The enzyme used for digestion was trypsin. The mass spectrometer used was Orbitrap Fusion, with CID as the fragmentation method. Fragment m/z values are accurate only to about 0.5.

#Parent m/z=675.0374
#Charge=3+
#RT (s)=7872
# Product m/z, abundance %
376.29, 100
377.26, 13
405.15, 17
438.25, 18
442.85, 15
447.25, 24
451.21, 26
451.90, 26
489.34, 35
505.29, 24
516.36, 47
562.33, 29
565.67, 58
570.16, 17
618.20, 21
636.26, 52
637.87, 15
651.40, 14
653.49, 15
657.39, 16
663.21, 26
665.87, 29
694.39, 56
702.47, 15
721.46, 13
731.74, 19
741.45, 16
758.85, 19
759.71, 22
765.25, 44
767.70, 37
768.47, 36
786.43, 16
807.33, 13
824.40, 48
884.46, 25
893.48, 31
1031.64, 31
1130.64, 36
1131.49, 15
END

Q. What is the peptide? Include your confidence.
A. {"[+229.1629]-GYGLTYFVQEM[+15.9949]LK[+229.1629]": "secure"}

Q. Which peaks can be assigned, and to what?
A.
376.29: y_1
489.34: y_2
636.26: y_3
765.25: y_4
893.48: y_5
447.25: y_5²⁺
570.16: y_7²⁺
702.47: y_9²⁺
721.46: b_5
884.46: b_6
442.85: b_6²⁺
1031.64: b_7
516.36: b_7²⁺
1130.64: b_8
565.67: b_8²⁺
694.39: b_10²⁺
767.70: b_11²⁺
824.40: b_12²⁺
758.85: y_10²⁺ or b_11-H2O²⁺
377.26: y_1 13C
1131.49: b_8 13C

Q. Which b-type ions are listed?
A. b5, b6, b7, b8, b10, b11 and b12.